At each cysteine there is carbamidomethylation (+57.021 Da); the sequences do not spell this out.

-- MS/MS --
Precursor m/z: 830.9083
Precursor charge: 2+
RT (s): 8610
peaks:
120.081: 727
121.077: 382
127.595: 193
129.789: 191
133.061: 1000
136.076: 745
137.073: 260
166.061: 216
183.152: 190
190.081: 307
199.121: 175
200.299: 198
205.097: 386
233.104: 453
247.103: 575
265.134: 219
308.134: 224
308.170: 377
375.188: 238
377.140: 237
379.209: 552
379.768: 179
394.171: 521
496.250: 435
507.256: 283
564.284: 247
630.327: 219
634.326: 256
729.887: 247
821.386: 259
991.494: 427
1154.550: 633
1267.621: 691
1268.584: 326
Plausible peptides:
#1 VHAAPGGGSSLGYLFGGN, near certain
Formula: C74H109N21O23
Bond coverage: 9 of 17
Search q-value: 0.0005
Neutral mass: 1659.802 Da
Order not fixed by the main ion series: V1-A3, P5-S10, L11-G12
Fragment matches: 120.081: imm. F, 133.061: y1+, 136.076: imm. Y, 190.081: y2+, 205.097: FG internal, 247.103: y3+, 308.170: b3+, 377.140: y4-NH3+, 379.209: b4+, 394.171: y4+, 496.250: b12++, 507.256: y5+, 634.326: b14++, 821.386: b10+, 991.494: b12+, 1154.550: b13+, 1267.621: b14+

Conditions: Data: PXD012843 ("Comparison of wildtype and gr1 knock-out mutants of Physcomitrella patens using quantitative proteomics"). The specimen is from Physcomitrium patens. The sample: material: protonema; treatment: high light; time: 1 h; mixed genotypes: wild type background (plastid roGFP2 sensor line) and gr1 knockout. Enzymatic digestion was performed using trypsin. Acquired on Q Exactive with HCD.